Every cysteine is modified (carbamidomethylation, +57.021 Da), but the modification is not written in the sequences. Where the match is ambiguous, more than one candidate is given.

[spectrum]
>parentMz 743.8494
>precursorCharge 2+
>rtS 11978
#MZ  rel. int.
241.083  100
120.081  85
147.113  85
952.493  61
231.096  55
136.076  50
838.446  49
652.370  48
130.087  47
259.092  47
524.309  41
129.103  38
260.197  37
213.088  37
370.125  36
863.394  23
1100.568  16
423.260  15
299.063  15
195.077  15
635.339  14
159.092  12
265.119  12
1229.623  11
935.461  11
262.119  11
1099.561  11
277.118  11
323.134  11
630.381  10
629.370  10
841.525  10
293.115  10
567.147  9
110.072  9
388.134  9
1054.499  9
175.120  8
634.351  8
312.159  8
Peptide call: EEEFNWQTYLK 99%
Theoretical neutral mass: 1485.6776 Da | Precursor mass error: +4.5 ppm | Share of listed intensity explained: 81% | Bond coverage: 9 of 10 | Source protein: Lethal(3)malignant brain tumor-like protein 3 (L3MBTL3, Q96JM7) | Taxon: Homo sapiens
Peak labels: b2-H2O 241.083, immonium F 120.081, y1 147.113, y7 952.493, a2 231.096, immonium Y 136.076, y6 838.446, y5 652.370, y1-NH3 130.087, b2 259.092, y4 524.309, y1-H2O 129.103, y2 260.197, b3-H2O 370.125, y3 423.260, y5-NH3 635.339, immonium W 159.092, internal-TY 265.119, y7-NH3 935.461, internal-FN 262.119, y8 1099.561, internal-EF 277.118, b3 388.134, y5-H2O 634.351

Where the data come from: The origin of the sample is Homo sapiens. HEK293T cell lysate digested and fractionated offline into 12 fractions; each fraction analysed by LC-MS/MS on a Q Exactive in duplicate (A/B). Sample details: strain: HEK293T; material: cells; method: Q Exactive, data-dependent MS/MS. The proteins underwent trypsin digestion. For these spectra the fragmentation method was HCD.